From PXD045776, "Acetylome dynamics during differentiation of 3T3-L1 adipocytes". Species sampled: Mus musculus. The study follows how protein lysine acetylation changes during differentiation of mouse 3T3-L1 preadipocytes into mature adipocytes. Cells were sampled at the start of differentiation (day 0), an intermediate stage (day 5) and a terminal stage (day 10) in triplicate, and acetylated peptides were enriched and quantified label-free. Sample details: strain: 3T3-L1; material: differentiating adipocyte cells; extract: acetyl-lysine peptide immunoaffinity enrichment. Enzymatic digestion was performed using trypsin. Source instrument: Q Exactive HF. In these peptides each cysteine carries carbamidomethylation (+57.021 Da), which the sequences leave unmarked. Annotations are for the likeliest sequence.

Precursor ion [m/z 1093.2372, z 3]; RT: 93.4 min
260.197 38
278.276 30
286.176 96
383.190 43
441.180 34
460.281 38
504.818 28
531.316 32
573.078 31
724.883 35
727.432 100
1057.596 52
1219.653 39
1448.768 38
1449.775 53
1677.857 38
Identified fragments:
260.197  y(2) +LK
460.281  y(4) +AE
531.316  y(5) +A
727.432  y(7) +PV
1219.653  y(11)
286.176  b(3) +SVV
1448.768  b(14)
724.883  b(14)++
383.190  internal PDK[Acetyl]
441.180  internal PMPD
1449.775  b(14) isotope
First choice: SVVLMSHLGRPDGVPMPDK[Acetyl]YSLEPVAAELK
Confidence in the match: tentative, 60%
Observed mass: 3276.690 Da